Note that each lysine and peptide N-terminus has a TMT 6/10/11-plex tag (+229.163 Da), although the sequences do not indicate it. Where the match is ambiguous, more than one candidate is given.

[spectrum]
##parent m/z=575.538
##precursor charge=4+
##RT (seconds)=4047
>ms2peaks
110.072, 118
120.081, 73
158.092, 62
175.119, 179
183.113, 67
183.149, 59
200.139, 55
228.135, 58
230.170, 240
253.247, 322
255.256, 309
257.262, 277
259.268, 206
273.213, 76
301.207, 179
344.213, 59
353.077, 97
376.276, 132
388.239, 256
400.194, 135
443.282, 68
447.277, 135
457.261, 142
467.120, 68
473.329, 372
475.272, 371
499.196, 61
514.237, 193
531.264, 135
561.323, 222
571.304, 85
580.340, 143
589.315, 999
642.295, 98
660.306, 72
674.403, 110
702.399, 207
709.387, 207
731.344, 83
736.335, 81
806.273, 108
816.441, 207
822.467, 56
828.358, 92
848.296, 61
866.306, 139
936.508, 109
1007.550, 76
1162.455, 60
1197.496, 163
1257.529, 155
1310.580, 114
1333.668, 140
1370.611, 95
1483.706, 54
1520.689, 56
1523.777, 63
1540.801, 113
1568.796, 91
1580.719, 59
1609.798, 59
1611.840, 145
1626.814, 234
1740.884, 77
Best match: none found

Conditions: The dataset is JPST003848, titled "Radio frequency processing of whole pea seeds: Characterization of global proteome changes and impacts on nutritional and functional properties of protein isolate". Taxon: Lathyrus oleraceus subsp. oleraceus. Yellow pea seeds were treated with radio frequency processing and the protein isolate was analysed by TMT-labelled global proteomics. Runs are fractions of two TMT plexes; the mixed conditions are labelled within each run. Conditions of this sample: material: seed protein isolate. Protein digestion was performed with trypsin. Spectra were acquired on Q Exactive.